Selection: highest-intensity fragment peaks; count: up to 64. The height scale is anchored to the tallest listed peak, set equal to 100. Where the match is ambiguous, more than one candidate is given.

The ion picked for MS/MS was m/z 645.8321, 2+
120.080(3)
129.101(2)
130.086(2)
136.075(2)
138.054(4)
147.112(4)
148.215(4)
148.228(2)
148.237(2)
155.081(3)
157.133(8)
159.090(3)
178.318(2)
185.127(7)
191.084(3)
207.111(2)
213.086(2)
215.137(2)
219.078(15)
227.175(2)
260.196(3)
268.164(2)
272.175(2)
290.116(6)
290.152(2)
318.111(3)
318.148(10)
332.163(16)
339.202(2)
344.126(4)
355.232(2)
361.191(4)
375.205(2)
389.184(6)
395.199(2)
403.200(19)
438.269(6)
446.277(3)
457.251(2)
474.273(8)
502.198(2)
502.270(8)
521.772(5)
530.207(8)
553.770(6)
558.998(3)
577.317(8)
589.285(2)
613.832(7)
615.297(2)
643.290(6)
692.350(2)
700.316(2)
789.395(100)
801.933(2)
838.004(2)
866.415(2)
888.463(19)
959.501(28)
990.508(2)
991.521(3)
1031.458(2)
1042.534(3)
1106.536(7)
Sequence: LAM[+15.9949]AVPDMWIK (confidence 99%)
Modifications: oxidation on M3; Molecular formula: C59H95N13O15S2; Error: -1.2 ppm; Bond coverage: 10 of 10; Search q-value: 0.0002; Stretches of unproven order: none
Ion assignments:
147.112 → y(1)
260.196 → y(2)
446.277 → y(3)
577.317 → y(4)
692.350 → y(5)
789.395 → y(6)
395.199 → y(6)++
888.463 → y(7)
959.501 → y(8)
1106.536 → y(9)
553.770 → y(9)++
589.285 → y(10)++
185.127 → b(2)
332.163 → b(3)
403.200 → b(4)
502.270 → b(5)
1031.458 → b(9)
129.101 → y(1)-H2O
130.086 → y(1)-NH3
1042.534 → y(9)-CH4SO
521.772 → y(9)-CH4SO++
268.164 → b(3)-CH4SO
339.202 → b(4)-CH4SO
438.269 → b(5)-CH4SO
157.133 → a(2)
375.205 → a(4)
474.273 → a(5)
613.832 → parent-CH4SO++
191.084 → internal-AM[+15.9949]-CO
213.086 → internal-PD
219.078 → internal-AM[+15.9949]
290.116 → internal-AM[+15.9949]A
318.148 → internal-M[+15.9949]AV
344.126 → internal-PDM
389.184 → internal-AM[+15.9949]AV
530.207 → internal-PDMW
643.290 → internal-PDMWI
159.090 → immonium W

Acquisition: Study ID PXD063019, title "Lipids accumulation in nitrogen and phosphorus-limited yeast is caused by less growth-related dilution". The study covers Yarrowia lipolytica and Rhodotorula toruloides. The sample: strain: IFO0880; material: cells; method: label-free data-dependent acquisition, Orbitrap Fusion Lumos. The sample was digested using trypsin. The technique used to fragment the peptides was HCD.